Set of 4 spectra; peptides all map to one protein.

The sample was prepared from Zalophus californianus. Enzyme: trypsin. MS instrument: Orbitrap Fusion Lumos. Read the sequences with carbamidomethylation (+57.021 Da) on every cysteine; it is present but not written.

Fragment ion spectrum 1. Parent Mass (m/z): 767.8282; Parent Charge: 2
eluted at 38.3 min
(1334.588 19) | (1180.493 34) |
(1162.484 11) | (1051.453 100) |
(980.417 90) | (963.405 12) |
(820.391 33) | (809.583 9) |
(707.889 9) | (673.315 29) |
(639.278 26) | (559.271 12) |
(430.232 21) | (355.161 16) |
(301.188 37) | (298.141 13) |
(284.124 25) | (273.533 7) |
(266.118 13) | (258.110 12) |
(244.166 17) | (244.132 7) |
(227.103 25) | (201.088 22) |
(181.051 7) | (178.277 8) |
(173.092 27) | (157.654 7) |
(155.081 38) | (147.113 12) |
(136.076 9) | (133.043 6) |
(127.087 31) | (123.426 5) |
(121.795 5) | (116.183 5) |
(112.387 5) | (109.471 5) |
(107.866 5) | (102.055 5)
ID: AEGPEACFNEEGPK, probability 0.99
Explained peaks: 1051.453 is y9, 980.417 is y8, 155.081 is internal-GP, 301.188 is y3, 1180.493 is y10, 820.391 is y7, 127.087 is internal-GP-CO, 673.315 is y6, 173.092 is a2, 639.278 is y11++, 284.124 is internal-EGP, 227.103 is internal-PE, 201.088 is b2, 430.232 is y4, 1334.588 is y12, 244.166 is y2, 355.161 is b4, 298.141 is internal-PEA, 559.271 is y5, 258.110 is b3, 147.113 is y1, 963.405 is y8-NH3, 1162.484 is y10-H2O, 133.043 is Imm-C(cam), 102.055 is Imm-E

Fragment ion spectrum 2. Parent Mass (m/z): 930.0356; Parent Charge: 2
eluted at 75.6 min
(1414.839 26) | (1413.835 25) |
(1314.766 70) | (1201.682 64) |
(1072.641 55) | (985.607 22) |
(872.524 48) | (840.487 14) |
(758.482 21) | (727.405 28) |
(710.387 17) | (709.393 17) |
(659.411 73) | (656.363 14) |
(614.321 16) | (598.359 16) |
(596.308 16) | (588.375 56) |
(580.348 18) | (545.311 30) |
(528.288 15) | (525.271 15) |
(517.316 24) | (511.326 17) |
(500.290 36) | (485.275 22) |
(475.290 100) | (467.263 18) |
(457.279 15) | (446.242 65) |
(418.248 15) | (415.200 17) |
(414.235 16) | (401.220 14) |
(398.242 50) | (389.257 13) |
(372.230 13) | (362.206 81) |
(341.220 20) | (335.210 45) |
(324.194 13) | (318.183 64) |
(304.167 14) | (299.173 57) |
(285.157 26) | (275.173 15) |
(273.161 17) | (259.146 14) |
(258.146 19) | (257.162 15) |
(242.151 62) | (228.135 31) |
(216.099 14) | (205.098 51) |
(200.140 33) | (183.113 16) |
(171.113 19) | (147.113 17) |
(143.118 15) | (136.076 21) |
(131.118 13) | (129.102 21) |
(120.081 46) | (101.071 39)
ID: FGLQVLESINVAILSQK, probability 0.99
Explained peaks: 475.290 is y4, 362.206 is y3, 659.411 is y6, 1314.766 is y12, 446.242 is b4, 1201.682 is y11, 318.183 is b3, 242.151 is internal-LQ, 299.173 is internal-GLQ, 588.375 is y5, 1072.641 is y10, 205.098 is b2, 398.242 is internal-GLQV, 872.524 is y8, 120.081 is Imm-F, 101.071 is Imm-Q, 200.140 is internal-QV-CO, 228.135 is internal-QV, 545.311 is b5, 285.157 is internal-NVA, 1414.839 is y13 isotope, 1413.835 is y13, 517.316 is a5, 985.607 is y9, 129.102 is y1-H2O, 758.482 is y7, 341.220 is internal-LQV, 258.146 is y2-NH3, 171.113 is internal-GL, 147.113 is y1, 414.235 is internal-SINV, 275.173 is y2, 528.288 is b5-NH3, 418.248 is a4, 143.118 is internal-GL-CO, 457.279 is y4-H2O, 257.162 is y2-H2O, 216.099 is internal-SQ

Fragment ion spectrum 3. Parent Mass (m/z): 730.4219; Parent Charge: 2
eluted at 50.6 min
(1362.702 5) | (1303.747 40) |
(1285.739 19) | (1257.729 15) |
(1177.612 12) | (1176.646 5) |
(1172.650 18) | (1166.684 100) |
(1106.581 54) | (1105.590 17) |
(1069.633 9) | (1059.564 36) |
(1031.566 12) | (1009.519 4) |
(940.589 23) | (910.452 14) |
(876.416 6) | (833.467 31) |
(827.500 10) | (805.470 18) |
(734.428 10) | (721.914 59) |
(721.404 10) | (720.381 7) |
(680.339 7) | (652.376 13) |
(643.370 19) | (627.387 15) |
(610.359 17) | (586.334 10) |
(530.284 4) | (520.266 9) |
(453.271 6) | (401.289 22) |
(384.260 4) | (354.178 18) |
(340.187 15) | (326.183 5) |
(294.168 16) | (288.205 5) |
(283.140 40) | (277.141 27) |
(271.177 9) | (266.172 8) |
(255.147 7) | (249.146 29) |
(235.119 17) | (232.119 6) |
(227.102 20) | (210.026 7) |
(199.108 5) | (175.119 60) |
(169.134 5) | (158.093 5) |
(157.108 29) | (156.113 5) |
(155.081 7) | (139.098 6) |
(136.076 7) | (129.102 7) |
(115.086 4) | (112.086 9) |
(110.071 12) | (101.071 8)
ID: RHPELSIPELLR, probability 0.99
Explained peaks: 1166.684 is y10, 175.119 is y1, 721.914 is prec-NH3++, 1303.747 is y11, 1059.564 is b9, 833.467 is b7, 157.108 is y1-H2O, 277.141 is b2-NH3, 940.589 is y8, 401.289 is y3, 227.102 is internal-PE, 643.370 is b11++, 1285.739 is b11, 805.470 is a7, 1172.650 is b10, 610.359 is y5-NH3, 235.119 is internal-HP, 294.168 is b2, 627.387 is y5, 340.187 is internal-PEL, 652.376 is y11++, 1031.566 is a9, 110.071 is Imm-H, 827.500 is y7, 112.086 is Imm-R-NH3, 1069.633 is y9, 271.177 is y2-NH3, 520.266 is b4, 266.172 is a2, 720.381 is b6, 453.271 is internal-IPEL, 288.205 is y2, 199.108 is internal-PE-CO, 158.093 is y1-NH3, 530.284 is b9++, 384.260 is y3-NH3

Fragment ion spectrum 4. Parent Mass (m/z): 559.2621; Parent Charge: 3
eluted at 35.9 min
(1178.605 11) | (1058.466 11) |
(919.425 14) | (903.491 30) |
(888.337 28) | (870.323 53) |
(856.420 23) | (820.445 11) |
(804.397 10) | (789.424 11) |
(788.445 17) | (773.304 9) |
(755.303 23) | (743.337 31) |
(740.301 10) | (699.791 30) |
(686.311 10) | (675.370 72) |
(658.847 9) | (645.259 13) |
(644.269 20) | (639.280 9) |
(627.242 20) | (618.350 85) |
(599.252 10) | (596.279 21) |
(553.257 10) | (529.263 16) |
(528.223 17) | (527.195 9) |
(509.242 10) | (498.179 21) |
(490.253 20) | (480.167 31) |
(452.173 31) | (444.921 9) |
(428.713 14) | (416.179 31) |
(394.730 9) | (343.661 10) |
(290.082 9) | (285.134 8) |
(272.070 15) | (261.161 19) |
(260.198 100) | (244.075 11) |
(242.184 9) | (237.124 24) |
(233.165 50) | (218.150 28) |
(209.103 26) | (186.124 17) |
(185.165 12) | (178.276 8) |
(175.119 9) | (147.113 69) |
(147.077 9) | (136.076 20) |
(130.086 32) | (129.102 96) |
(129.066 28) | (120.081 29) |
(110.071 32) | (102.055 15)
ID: ECAHFQDLGKDDLK, probability 0.99
Explained peaks: 260.198 is y2, 129.102 is y1-H2O, 618.350 is y5, 675.370 is y6, 147.113 is y1, 870.323 is b7-H2O, 130.086 is y1-NH3, 110.071 is Imm-H, 416.179 is internal-GKDD, 480.167 is b4-H2O, 903.491 is y8, 699.791 is b12-H2O++, 120.081 is Imm-F, 888.337 is b7, 209.103 is internal-AH, 755.303 is b6-H2O, 498.179 is b4, 627.242 is b5-H2O, 490.253 is y4, 186.124 is internal-GK, 528.223 is internal-HFQD, 788.445 is y7, 272.070 is b2-H2O, 102.055 is a1, 1178.605 is y10, 553.257 is prec-H2O+++, 394.730 is y7++, 773.304 is b6, 290.082 is b2, 285.134 is internal-HF

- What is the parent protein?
  Afamin isoform X1 (AFM, A0A6J2DHZ3).

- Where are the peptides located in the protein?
  FGLQVLESINVAILSQK (230-246), RHPELSIPELLR (361-372), ECAHFQDLGKDDLK (415-428), AEGPEACFNEEGPK (583-596).

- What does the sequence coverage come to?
  Of the 604 residues in the protein, the peptides cover 57, or 9%.